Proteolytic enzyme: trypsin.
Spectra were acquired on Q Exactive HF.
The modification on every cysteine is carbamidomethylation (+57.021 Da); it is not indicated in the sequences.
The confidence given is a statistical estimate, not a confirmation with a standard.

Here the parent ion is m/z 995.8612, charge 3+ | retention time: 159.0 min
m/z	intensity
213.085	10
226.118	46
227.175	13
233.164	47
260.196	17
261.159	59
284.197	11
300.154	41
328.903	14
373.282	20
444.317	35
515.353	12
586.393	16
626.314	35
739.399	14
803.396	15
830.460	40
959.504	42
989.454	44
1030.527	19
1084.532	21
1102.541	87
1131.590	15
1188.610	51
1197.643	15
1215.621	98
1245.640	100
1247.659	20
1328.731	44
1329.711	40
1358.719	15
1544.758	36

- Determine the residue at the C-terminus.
  Lysine (K).

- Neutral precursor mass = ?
  Neutral mass = 3 × (m/z − 1.00728) = 2984.562 Da.

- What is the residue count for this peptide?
  Number of residues: 29.

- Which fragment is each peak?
  260.196 -> y2 +IK, 373.282 -> y3 +L, 444.317 -> y4 +A, 515.353 -> y5 +A, 586.393 -> y6 +A, 830.460 -> y8 +ED, 959.504 -> y9 +E, 1030.527 -> y10 +A, 1131.590 -> y11 +T, 1188.610 -> y12 +G, 1245.640 -> y13 +G, 1358.719 -> y14 +I, 1544.758 -> y16 +GE, 261.159 -> b2 +FL, 803.396 -> b7, 989.454 -> b9 +EG, 1102.541 -> b10 +I, 1215.621 -> b11 +I, 1328.731 -> b12 +L, 1197.643 -> y24-H2O^2, 1084.532 -> b10-H2O, 233.164 -> a2, 213.085 -> int. DP, 226.118 -> int. PQ, 227.175 -> int. II, 284.197 -> int. GII, 300.154 -> int. EGI, 626.314 -> int. PQTEGI

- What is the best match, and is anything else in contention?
  FLTDPQTEGIILIGEIGGTAEEDAAALIK - 99%

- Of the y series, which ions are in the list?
  y2, y3, y4, y5, y6, y8, y9, y10, y11, y12, y13, y14 and y16.